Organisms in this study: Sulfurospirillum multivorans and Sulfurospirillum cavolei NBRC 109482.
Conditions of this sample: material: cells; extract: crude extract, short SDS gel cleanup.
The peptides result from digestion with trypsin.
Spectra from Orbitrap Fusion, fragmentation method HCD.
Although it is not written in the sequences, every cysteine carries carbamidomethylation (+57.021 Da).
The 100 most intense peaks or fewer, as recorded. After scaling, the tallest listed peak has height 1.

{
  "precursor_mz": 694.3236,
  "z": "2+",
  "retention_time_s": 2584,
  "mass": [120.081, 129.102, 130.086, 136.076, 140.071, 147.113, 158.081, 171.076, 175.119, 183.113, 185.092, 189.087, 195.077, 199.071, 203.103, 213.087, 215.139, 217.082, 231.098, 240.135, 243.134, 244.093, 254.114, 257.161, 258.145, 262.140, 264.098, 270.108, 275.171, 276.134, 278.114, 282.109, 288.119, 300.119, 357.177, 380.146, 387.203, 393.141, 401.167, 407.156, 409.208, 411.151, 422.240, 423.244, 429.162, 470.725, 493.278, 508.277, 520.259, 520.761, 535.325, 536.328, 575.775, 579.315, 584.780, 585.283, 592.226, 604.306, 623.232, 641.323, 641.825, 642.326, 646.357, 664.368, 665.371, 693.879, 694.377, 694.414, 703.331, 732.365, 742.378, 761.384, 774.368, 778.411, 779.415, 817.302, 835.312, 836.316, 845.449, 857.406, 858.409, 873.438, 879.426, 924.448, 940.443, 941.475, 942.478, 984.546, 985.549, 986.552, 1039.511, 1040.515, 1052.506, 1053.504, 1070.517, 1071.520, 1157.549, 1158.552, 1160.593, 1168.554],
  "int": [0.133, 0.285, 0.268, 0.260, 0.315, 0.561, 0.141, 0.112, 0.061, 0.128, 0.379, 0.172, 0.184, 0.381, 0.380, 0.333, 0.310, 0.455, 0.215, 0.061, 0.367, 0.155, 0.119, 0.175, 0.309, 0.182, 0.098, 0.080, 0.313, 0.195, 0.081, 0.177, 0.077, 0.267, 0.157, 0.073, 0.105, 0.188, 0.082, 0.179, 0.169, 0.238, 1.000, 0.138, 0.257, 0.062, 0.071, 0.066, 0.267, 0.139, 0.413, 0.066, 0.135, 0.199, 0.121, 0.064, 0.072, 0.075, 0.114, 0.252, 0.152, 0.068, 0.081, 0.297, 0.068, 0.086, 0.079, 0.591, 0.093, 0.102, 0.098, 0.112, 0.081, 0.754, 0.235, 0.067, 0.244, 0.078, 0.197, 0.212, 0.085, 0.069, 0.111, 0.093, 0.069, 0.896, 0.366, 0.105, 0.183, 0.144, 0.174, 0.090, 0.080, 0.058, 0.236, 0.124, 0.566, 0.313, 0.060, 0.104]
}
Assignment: ETSEYNEIFQK (confidence 0.99)
Formula: C61H90N14O23; Precursor error: +1.7 ppm; Bond coverage: 9 of 10; Measured neutral mass: 1386.633 Da
Peak annotations:
  120.081 imm. F
  129.102 y1-H2O
  130.086 y1-NH3
  136.076 imm. Y
  147.113 y1
  171.076 int TS-H2O
  189.087 int TS
  199.071 int SE-H2O
  203.103 a2
  213.087 b2-H2O
  215.139 int EI-CO
  217.082 int SE
  231.098 b2
  243.134 int EI
  244.093 int NE
  257.161 y2-H2O
  258.145 y2-NH3
  275.171 y2
  276.134 int FQ
  278.114 int YN
  300.119 b3-H2O
  357.177 int NEI
  380.146 int SEY
  407.156 int EYN
  422.240 y3
  423.244 y3 13C
  429.162 b4-H2O
  535.325 y4
  536.328 y4 13C
  592.226 b5-H2O
  646.357 y5-H2O
  664.368 y5
  665.371 y5 13C
  761.384 y6-NH3
  778.411 y6
  779.415 y6 13C
  835.312 b7-H2O
  836.316 b7-H2O 13C
  924.448 y7-NH3
  941.475 y7
  942.478 y7 13C
  1052.506 y8-H2O
  1053.504 y8-H2O 13C
  1070.517 y8
  1071.520 y8 13C
  1157.549 y9
  1158.552 y9 13C